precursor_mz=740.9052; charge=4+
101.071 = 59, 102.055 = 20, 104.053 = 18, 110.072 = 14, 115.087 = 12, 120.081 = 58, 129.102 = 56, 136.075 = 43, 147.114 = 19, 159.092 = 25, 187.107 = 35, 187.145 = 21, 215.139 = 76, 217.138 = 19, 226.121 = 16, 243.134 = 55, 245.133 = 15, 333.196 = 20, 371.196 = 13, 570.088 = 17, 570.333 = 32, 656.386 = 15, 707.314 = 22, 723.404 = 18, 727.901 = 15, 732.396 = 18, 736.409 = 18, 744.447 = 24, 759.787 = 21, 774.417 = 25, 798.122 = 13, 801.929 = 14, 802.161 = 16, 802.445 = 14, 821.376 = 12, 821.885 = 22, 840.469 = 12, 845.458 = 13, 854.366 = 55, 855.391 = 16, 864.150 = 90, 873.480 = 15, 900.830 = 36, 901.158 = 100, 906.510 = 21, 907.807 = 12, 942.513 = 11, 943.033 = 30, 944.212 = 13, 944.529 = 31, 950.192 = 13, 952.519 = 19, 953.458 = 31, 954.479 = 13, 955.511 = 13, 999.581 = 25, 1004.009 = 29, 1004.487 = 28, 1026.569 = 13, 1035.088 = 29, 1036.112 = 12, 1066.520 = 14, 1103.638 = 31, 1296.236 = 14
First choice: LEQPTWHALAESLRLSPSSLGLQLWK, 90%
Precursor mass error: -0.1 ppm
Bond coverage: 11 of 25
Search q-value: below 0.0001
Protein match: Nitroreductase (Amuc_2137, B2UPR8)
Neutral mass: 2959.592 Da
Ions assigned: imm. Q = 101.071 | imm. E = 102.055 | imm. H = 110.072 | y1-18 = 129.102 | y1 = 147.114 | imm. W = 159.092 | a2 = 215.139 | b2 = 243.134 | y2 = 333.196 | b3 = 371.196 | y12-17^2 = 656.386 | precursor-18^4 = 736.409 | y6 = 744.447 | y21^3 = 798.122 | y23^3 = 864.150 | b15^2 = 873.480 | y17^2 = 943.033 | y18^2 = 999.581 | y19^2 = 1035.088 | y20^2 = 1103.638

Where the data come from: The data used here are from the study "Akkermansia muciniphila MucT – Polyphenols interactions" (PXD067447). Sample from Akkermansia muciniphila ATCC BAA-835. Proteins were subjected to digestion with trypsin. Measured on Orbitrap Exploris 480 (HCD).